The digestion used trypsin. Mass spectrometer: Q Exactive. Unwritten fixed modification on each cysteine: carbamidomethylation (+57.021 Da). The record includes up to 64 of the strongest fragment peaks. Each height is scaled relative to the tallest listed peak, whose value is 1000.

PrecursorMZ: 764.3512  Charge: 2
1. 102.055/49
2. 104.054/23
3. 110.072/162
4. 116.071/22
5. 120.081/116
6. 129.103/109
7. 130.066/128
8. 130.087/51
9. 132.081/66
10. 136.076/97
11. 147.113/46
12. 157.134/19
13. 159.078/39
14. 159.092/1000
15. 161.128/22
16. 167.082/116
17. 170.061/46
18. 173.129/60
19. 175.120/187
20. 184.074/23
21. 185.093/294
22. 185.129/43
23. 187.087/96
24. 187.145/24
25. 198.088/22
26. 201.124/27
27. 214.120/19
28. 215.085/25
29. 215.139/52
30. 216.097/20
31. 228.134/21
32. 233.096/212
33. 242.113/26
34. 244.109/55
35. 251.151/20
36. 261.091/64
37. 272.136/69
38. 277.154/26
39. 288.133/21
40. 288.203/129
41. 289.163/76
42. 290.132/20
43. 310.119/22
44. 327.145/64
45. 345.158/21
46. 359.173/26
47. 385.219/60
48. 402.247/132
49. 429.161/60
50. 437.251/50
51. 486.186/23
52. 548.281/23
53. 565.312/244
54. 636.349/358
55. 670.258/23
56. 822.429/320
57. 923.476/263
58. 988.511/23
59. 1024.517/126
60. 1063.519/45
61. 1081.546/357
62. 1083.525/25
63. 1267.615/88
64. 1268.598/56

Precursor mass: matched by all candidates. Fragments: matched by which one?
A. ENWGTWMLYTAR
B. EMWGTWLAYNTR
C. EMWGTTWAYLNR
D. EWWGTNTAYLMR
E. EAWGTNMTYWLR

Choice C, EMWGTTWAYLNR. Matching b and y ions: 1 for A, 6 for B, 11 for C, 1 for D and 2 for E.

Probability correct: 0.90
Peak assignments: 175.120 = y1; 289.163 = y2; 402.247 = y3; 565.312 = y4; 636.349 = y5; 822.429 = y6; 923.476 = y7; 1024.517 = y8; 1081.546 = y9; 1267.615 = y10; 261.091 = b2; 272.136 = y2-NH3; 385.219 = y3-NH3; 548.281 = y4-NH3; 429.161 = b3-H2O; 486.186 = b4-H2O; 102.055 = a1; 233.096 = a2; 159.078 = internal-GT; 228.134 = internal-LN; 244.109 = internal-WG; 277.154 = internal-YL; 288.133 = internal-TW; 327.145 = internal-WGT-H2O; 345.158 = internal-WGT; 359.173 = internal-TWA; 104.054 = Imm-M; 136.076 = Imm-Y; 159.092 = Imm-W